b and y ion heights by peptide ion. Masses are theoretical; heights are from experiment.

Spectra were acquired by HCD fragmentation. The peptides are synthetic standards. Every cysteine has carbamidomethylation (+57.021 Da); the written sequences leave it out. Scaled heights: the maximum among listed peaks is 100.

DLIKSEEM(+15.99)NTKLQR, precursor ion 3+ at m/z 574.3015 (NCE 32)
175.12 (19%) <y(1)>
229.12 (60%) <b(2)>
272.68 (3%) <y(4)++>
303.18 (13%) <y(2)>
323.21 (6%) <y(5)++>
342.20 (8%) <b(3)>
380.23 (4%) <y(6)++>
416.26 (38%) <y(3)>
453.74 (10%) <y(7)++>
518.27 (12%) <y(8)++>
544.36 (30%) <y(4)>
557.33 (2%) <b(5)>
582.79 (11%) <y(9)++>
589.27 (2%) <b(10)++>
626.30 (81%) <y(10)++>
645.40 (18%) <y(5)>
686.37 (2%) <b(6)>
690.35 (100%) <y(11)++>
746.89 (34%) <y(12)++>
759.45 (15%) <y(6)>
815.41 (7%) <b(7)>
906.48 (3%) <y(7)>
962.45 (2%) <b(8)>
1035.53 (3%) <y(8)>
1251.60 (4%) <y(10)>

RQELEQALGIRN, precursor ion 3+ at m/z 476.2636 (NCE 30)
133.06 (2%) <y(1)>
264.15 (4%) <b(4)++>
285.17 (4%) <b(2)>
286.68 (6%) <y(5)++>
289.16 (6%) <y(2)>
328.67 (11%) <b(5)++>
392.70 (6%) <b(6)++>
402.25 (11%) <y(3)>
414.21 (30%) <b(3)>
428.22 (9%) <b(7)++>
459.27 (100%) <y(4)>
527.29 (39%) <b(4)>
572.35 (50%) <y(5)>
643.39 (32%) <y(6)>
647.86 (2%) <b(11)++>
656.34 (49%) <b(5)>
771.45 (9%) <y(7)>
784.39 (30%) <b(6)>
855.43 (41%) <b(7)>
900.49 (1%) <y(8)>

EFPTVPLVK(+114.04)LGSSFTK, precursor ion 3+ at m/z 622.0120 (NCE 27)
147.11 (3%) <y(1)>
248.16 (3%) <y(2)>
277.12 (14%) <b(2)>
370.20 (2%) <y(7)++>
395.23 (3%) <y(3)>
482.26 (3%) <y(4)>
491.27 (19%) <y(8)++>
540.81 (10%) <y(9)++>
569.29 (6%) <y(5)>
574.29 (1%) <b(5)>
597.35 (2%) <y(10)++>
626.31 (45%) <y(6)>
645.87 (100%) <y(11)++>
695.41 (14%) <y(12)++>
739.40 (30%) <y(7)>
745.93 (6%) <y(13)++>
794.46 (98%) <y(14)++>
981.54 (11%) <y(8)>
1080.60 (4%) <y(9)>
1193.69 (2%) <y(10)>
1290.74 (20%) <y(11)>
1389.81 (1%) <y(12)>

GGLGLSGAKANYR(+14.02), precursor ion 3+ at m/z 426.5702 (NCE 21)
115.05 (2%) <b(2)>
228.13 (4%) <b(3)>
285.16 (3%) <b(4)>
397.22 (6%) <y(7)++>
398.24 (1%) <b(5)>
440.74 (26%) <y(8)++>
497.28 (14%) <y(9)++>
525.79 (100%) <y(10)++>
537.28 (2%) <y(4)>
582.33 (13%) <y(11)++>

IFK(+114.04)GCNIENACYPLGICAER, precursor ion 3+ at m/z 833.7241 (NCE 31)
175.12 (5%) <y(1)>
261.16 (4%) <b(2)>
304.16 (1%) <y(2)>
375.20 (3%) <y(3)>
458.24 (22%) <y(8)++>
503.30 (6%) <b(3)>
535.23 (10%) <y(4)>
539.77 (7%) <y(9)++>
595.78 (3%) <b(9)++>
631.30 (4%) <b(10)++>
648.31 (4%) <y(5)>
705.33 (30%) <y(6)>
720.35 (2%) <b(5)>
818.42 (13%) <y(7)>
834.39 (15%) <b(6)>
915.47 (100%) <y(8)>
947.48 (4%) <b(7)>
1076.52 (4%) <b(8)>
1078.54 (19%) <y(9)>
1193.54 (2%) <y(19)++>
1238.57 (12%) <y(10)>
1261.60 (3%) <b(10)>
1309.60 (3%) <y(11)>
1421.63 (1%) <b(11)>
1423.65 (3%) <y(12)>
1552.69 (1%) <y(13)>
1584.69 (1%) <b(12)>

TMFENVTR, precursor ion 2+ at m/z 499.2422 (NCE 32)
175.12 (6%) <y(1)>
233.10 (18%) <b(2)>
276.17 (4%) <y(2)>
375.24 (4%) <y(3)>
380.16 (1%) <b(3)>
383.20 (3%) <y(6)++>
489.28 (23%) <y(4)>
618.32 (28%) <y(5)>
765.39 (100%) <y(6)>
896.43 (4%) <y(7)>

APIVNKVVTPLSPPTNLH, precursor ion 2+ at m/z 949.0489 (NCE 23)
156.08 (20%) <y(1)>
381.25 (10%) <b(4)>
495.29 (10%) <b(5)>
623.39 (30%) <b(6)>
678.36 (100%) <y(6)>
722.46 (40%) <b(7)>
758.93 (10%) <y(14)++>
765.39 (20%) <y(7)>
808.46 (20%) <y(15)++>
821.52 (50%) <b(8)>
871.51 (20%) <b(17)++>
922.57 (70%) <b(9)>
975.53 (90%) <y(9)>
1076.57 (50%) <y(10)>
1132.71 (10%) <b(11)>
1175.64 (40%) <y(11)>
1219.74 (50%) <b(12)>
1274.71 (30%) <y(12)>

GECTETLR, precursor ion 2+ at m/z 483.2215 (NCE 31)
175.12 (23%) <y(1)>
187.07 (36%) <b(2)>
288.20 (11%) <y(2)>
310.17 (2%) <y(5)++>
347.10 (11%) <b(3)>
389.25 (45%) <y(3)>
390.19 (25%) <y(6)++>
518.29 (63%) <y(4)>
619.34 (99%) <y(5)>
779.37 (100%) <y(6)>

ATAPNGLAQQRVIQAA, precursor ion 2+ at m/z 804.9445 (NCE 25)
173.09 (2%) <b(2)>
289.15 (13%) <y(3)>
402.23 (4%) <y(4)>
455.22 (2%) <b(5)>
512.25 (1%) <b(6)>
554.80 (2%) <b(11)++>
604.33 (6%) <b(12)++>
625.33 (6%) <b(7)>
657.40 (5%) <y(6)>
660.87 (7%) <b(13)++>
683.38 (100%) <y(13)++>
696.37 (3%) <b(8)>
718.90 (25%) <y(14)++>
724.90 (16%) <b(14)++>
760.42 (13%) <b(15)++>
769.43 (2%) <y(15)++>
785.46 (6%) <y(7)>
913.52 (10%) <y(8)>
984.56 (20%) <y(9)>
1097.64 (3%) <y(10)>
1108.59 (2%) <b(11)>
1154.66 (6%) <y(11)>
1207.65 (6%) <b(12)>
1268.71 (3%) <y(12)>
1320.74 (14%) <b(13)>
1365.76 (8%) <y(13)>

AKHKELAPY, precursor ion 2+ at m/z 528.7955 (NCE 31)
200.14 (9%) <b(2)>
279.13 (100%) <y(2)>
337.20 (2%) <b(3)>
350.17 (7%) <y(3)>
389.73 (7%) <b(7)++>
429.23 (13%) <y(7)++>
438.26 (23%) <b(8)++>
465.29 (2%) <b(4)>
493.28 (3%) <y(8)++>
594.34 (2%) <b(5)>
707.42 (8%) <b(6)>
720.39 (5%) <y(6)>
778.46 (50%) <b(7)>
857.45 (12%) <y(7)>

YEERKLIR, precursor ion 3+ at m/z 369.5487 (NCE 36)
175.12 (91%) <y(1)>
288.20 (28%) <y(2)>
343.25 (28%) <y(5)++>
401.29 (41%) <y(3)>
407.77 (69%) <y(6)++>
472.29 (100%) <y(7)++>
529.38 (40%) <y(4)>

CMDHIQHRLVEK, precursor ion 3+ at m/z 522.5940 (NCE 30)
147.11 (45%) <y(1)>
276.16 (5%) <y(2)>
292.08 (10%) <b(2)>
391.24 (3%) <y(6)++>
407.11 (17%) <b(3)>
455.27 (5%) <y(7)++>
511.81 (23%) <y(8)++>
539.74 (13%) <b(8)++>
544.16 (13%) <b(4)>
580.34 (50%) <y(9)++>
596.28 (23%) <b(9)++>
637.85 (100%) <y(10)++>
645.81 (47%) <b(10)++>
657.25 (8%) <b(5)>
703.37 (45%) <y(11)++>
710.33 (77%) <b(11)++>
781.47 (18%) <y(6)>
909.53 (12%) <y(7)>
1022.61 (3%) <y(8)>

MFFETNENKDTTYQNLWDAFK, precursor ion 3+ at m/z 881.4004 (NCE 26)
147.11 (8%) <y(1)>
279.12 (50%) <b(2)>
294.18 (7%) <y(2)>
365.22 (13%) <y(3)>
426.18 (14%) <b(3)>
480.25 (19%) <y(4)>
666.32 (30%) <y(5)>
779.41 (8%) <y(6)>
815.40 (5%) <y(13)++>
893.45 (32%) <y(7)>
936.94 (7%) <y(15)++>
993.96 (24%) <y(16)++>
1021.51 (23%) <y(8)>
1044.49 (53%) <y(17)++>
1109.01 (45%) <y(18)++>
1182.54 (100%) <y(19)++>
1184.57 (24%) <y(9)>
1256.08 (19%) <y(20)++>
1285.62 (13%) <y(10)>
1357.57 (5%) <b(11)>
1458.62 (7%) <b(12)>
1501.70 (6%) <y(12)>